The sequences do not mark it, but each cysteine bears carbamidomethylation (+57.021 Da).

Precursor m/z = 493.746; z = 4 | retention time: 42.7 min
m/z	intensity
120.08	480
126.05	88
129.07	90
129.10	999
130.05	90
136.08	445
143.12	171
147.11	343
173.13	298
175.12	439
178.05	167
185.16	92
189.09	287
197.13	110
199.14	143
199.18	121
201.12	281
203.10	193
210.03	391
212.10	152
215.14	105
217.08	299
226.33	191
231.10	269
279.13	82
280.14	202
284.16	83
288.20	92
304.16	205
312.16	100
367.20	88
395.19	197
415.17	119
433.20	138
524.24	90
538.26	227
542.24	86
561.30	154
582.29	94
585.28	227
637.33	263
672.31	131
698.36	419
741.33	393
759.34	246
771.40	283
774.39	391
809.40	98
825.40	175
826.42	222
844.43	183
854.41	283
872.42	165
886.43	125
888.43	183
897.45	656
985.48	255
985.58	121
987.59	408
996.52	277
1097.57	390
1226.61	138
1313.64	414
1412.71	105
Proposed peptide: ESLTEVSETVAQHKEER (prob. 0.99)
Modifications: none | Chemical formula: C81H134N24O33 | Share of listed intensity explained: 29% | Species: Rattus norvegicus | Precursor neutral mass: 1970.955 Da | Order taken from the database: E1-S2, L3-E5
Assignments:
120.08	480	unassigned
126.05	88	unassigned
129.07	90	unassigned
129.10	999	unassigned
130.05	90	unassigned
136.08	445	unassigned
143.12	171	unassigned
147.11	343	unassigned
173.13	298	unassigned
175.12	439	y1
178.05	167	unassigned
185.16	92	unassigned
189.09	287	a2
197.13	110	unassigned
199.14	143	unassigned
199.18	121	unassigned
201.12	281	unassigned
203.10	193	unassigned
210.03	391	unassigned
212.10	152	unassigned
215.14	105	unassigned
217.08	299	b2
226.33	191	unassigned
231.10	269	unassigned
279.13	82	unassigned
280.14	202	unassigned
284.16	83	unassigned
288.20	92	unassigned
304.16	205	y2
312.16	100	b3-H2O
367.20	88	unassigned
395.19	197	unassigned
415.17	119	unassigned
433.20	138	y3
524.24	90	unassigned
538.26	227	unassigned
542.24	86	b5-H2O
561.30	154	y4
582.29	94	unassigned
585.28	227	unassigned
637.33	263	unassigned
672.31	131	unassigned
698.36	419	y5
741.33	393	unassigned
759.34	246	unassigned
771.40	283	unassigned
774.39	391	unassigned
809.40	98	unassigned
825.40	175	unassigned
826.42	222	y6
844.43	183	unassigned
854.41	283	unassigned
872.42	165	unassigned
886.43	125	unassigned
888.43	183	unassigned
897.45	656	y7
985.48	255	unassigned
985.58	121	unassigned
987.59	408	unassigned
996.52	277	y8
1097.57	390	y9
1226.61	138	y10
1313.64	414	y11
1412.71	105	y12

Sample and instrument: The sample comes from Rattus norvegicus. Experimental condition: strain: Brown Norway; material: visual cortex. Peptides were produced with trypsin as the protease. Instrument for these spectra: Orbitrap Exploris 480.